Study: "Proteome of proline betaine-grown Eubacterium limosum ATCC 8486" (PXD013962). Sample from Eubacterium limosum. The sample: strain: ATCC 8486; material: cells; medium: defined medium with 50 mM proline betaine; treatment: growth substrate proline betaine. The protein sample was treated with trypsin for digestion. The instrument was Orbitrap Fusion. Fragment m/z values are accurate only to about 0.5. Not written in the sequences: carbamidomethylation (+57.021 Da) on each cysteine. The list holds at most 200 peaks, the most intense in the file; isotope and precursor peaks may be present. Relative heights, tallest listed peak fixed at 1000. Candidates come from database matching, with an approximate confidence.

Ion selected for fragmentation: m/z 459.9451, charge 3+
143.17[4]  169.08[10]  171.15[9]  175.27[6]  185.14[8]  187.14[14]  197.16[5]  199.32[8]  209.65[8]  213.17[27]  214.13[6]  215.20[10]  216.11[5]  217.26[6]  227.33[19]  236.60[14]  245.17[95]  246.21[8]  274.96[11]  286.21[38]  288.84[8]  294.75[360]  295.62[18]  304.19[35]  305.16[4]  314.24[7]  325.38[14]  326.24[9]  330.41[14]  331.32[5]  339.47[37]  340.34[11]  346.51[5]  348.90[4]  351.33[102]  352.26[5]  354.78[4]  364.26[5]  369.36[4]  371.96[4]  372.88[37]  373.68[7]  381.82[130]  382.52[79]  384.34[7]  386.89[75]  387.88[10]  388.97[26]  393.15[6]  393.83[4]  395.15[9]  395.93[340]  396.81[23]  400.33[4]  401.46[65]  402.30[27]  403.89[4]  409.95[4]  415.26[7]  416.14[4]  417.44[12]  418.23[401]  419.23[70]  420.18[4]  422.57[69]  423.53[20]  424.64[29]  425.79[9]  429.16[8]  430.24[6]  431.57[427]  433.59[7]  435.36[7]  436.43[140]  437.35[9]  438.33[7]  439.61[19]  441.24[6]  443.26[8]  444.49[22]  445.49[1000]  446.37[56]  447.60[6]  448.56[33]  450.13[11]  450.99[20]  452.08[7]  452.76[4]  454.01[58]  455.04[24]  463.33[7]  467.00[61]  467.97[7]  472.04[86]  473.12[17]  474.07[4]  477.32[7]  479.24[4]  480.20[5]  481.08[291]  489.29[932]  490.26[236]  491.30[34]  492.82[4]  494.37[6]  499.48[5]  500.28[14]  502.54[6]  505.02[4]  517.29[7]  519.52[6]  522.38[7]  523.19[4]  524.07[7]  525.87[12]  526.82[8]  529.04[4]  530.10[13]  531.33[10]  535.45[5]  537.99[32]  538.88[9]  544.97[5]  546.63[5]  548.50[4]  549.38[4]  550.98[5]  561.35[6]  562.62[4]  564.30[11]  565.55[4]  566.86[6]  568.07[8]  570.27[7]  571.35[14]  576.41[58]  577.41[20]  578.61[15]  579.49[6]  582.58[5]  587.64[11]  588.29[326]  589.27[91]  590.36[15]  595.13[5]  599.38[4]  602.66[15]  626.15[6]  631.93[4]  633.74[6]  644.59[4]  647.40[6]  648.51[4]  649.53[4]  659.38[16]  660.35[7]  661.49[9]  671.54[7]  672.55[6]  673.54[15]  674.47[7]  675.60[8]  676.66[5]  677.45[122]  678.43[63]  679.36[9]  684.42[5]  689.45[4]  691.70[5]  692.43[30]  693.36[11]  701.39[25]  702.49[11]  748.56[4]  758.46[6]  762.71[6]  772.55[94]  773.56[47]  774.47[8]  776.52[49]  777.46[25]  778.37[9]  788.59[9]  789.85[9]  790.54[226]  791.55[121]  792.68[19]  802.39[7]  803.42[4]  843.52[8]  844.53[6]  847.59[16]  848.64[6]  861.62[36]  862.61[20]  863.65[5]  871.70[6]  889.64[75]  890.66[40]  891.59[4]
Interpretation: ILHLVTLVANER (0.99)
Mods: none | Molecular formula: C62H108N18O17 | Cleavages seen: 5 of 11 | Precursor neutral mass: 1376.813 Da | Order not fixed by the main ion series: I1-T6, E11-R12
Explained peaks: 245.17: y4++ | 286.21: y2-H2O+ | 294.75: y5++ | 304.19: y2+ | 339.47: b6++ | 351.33: y6++ | 395.93: b7++ | 418.23: y3+ | 419.23: y3+ iso1 | 436.43: b8-H2O++ | 445.49: b8++ | 472.04: b9-H2O++ | 481.08: b9++ | 489.29: y4+ | 490.26: y4+ iso1 | 537.99: b10++ | 588.29: y5+ | 589.27: y5+ iso1 | 677.45: b6+ | 678.43: b6+ iso1 | 701.39: y6+ | 702.49: y6+ iso1 | 772.55: b7-H2O+ | 773.56: b7-H2O+ iso1 | 790.54: b7+ | 791.55: b7+ iso1 | 889.64: b8+ | 890.66: b8+ iso1